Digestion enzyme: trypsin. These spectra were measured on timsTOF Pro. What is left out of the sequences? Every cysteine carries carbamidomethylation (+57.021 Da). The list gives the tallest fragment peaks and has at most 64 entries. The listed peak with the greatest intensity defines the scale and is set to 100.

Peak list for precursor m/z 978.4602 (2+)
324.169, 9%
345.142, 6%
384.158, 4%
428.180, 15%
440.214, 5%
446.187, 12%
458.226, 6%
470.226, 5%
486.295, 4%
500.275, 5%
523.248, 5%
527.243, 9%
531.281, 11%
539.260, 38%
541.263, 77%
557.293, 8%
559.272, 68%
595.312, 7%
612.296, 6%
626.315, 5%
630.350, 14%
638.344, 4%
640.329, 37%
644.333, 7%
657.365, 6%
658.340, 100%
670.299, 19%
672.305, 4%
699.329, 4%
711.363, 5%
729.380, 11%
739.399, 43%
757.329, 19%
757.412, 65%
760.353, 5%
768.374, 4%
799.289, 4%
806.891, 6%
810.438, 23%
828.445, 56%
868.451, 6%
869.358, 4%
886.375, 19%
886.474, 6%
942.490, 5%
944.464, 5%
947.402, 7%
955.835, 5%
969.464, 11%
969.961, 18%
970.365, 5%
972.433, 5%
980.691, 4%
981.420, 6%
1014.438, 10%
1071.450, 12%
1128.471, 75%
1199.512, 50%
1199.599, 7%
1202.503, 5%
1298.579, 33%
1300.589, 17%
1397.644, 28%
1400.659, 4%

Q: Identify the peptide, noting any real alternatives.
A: TGDATIVVAGGQESMSQAPH
How sure: 99%

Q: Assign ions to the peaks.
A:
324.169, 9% [y(3)]
345.142, 6% [b(4)]
384.158, 4% [?]
428.180, 15% [b(5)-H2O]
440.214, 5% [?]
446.187, 12% [b(5)]
458.226, 6% [?]
470.226, 5% [?]
486.295, 4% [?]
500.275, 5% [?]
523.248, 5% [?]
527.243, 9% [?]
531.281, 11% [a(6)]
539.260, 38% [y(5)]
541.263, 77% [b(6)-H2O]
557.293, 8% [?]
559.272, 68% [b(6)]
595.312, 7% [?]
612.296, 6% [?]
626.315, 5% [?]
630.350, 14% [a(7)]
638.344, 4% [?]
640.329, 37% [b(7)-H2O]
644.333, 7% [?]
657.365, 6% [?]
658.340, 100% [b(7)]
670.299, 19% [y(6)]
672.305, 4% [?]
699.329, 4% [y(14)^2]
711.363, 5% [?]
729.380, 11% [?]
739.399, 43% [b(8)-H2O]
757.329, 19% [y(7)]
757.412, 65% [b(8)]
760.353, 5% [?]
768.374, 4% [?]
799.289, 4% [?]
806.891, 6% [?]
810.438, 23% [b(9)-H2O]
828.445, 56% [b(9)]
868.451, 6% [?]
869.358, 4% [y(8)-NH3]
886.375, 19% [y(8)]
886.474, 6% [?]
942.490, 5% [b(11)]
944.464, 5% [?]
947.402, 7% [?]
955.835, 5% [?]
969.464, 11% [prec-H2O^2]
969.961, 18% [prec-NH3^2]
970.365, 5% [?]
972.433, 5% [?]
980.691, 4% [?]
981.420, 6% [?]
1014.438, 10% [y(9)]
1071.450, 12% [y(10)]
1128.471, 75% [y(11)]
1199.512, 50% [y(12)]
1199.599, 7% [b(13)]
1202.503, 5% [?]
1298.579, 33% [y(13)]
1300.589, 17% [?]
1397.644, 28% [y(14)]
1400.659, 4% [b(15)-NH3]

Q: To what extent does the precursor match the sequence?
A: A theoretical m/z of 978.4600 puts the error at +0.2 ppm.

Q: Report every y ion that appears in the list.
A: y3, y5, y6, y7, y8, y9, y10, y11, y12, y13 and y14.

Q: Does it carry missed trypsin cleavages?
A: Count: 0.